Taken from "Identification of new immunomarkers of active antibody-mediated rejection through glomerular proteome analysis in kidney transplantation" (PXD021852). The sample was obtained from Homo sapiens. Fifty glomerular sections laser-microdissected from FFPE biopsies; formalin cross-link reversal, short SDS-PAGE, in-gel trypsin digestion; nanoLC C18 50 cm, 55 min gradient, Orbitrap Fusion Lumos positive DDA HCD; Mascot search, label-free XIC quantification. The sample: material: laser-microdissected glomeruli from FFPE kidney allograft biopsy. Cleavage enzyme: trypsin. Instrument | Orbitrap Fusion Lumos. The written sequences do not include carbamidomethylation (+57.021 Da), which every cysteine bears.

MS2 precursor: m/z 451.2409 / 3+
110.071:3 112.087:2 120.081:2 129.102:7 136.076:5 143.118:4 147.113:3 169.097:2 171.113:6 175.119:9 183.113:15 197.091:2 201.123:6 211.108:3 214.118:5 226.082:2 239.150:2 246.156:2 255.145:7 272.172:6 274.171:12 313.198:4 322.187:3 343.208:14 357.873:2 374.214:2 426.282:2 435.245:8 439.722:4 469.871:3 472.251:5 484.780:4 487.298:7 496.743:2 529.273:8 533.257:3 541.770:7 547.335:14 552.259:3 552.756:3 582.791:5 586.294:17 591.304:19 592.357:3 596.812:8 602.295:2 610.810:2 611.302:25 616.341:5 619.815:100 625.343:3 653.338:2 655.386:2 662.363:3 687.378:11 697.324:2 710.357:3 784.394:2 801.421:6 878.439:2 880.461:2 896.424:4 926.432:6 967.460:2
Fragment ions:
* 619.82 = y(12)^2
* 611.30 = y(12)-NH3^2
* 591.30 = y(11)^2
* 586.29 = y(6)
* 343.21 = y(3)
* 175.12 = y(1)
* 529.27 = y(5)
* 541.77 = y(10)^2
* 255.15 = y(2)-NH3
* 926.43 = y(9)
* 171.11 = b(2)
* 272.17 = y(2)
* 472.25 = y(4)
* 582.79 = y(11)-NH3^2
* 143.12 = a(2)
* 313.20 = int(GVR)
* 533.26 = y(10)-NH3^2
* 426.28 = b(4)
* 880.46 = b(9)
* 610.81 = y(12)-H2O^2
* 697.32 = y(7)-NH3
* 112.09 = R-NH3 immonium
* 169.10 = int(AP)
* 496.74 = b(10)-NH3^2
First choice: LGVRPS(fo)QGGEAPR
ID confidence: 85%
PTMs: formylation on S6
Chemical formula: C56H94N20O19
Theoretical neutral mass: 1350.7004 Da
Precursor error: +0.3 ppm
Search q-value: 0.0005
Measured neutral mass: 1350.701 Da
Stretches of unproven order: P5-Q7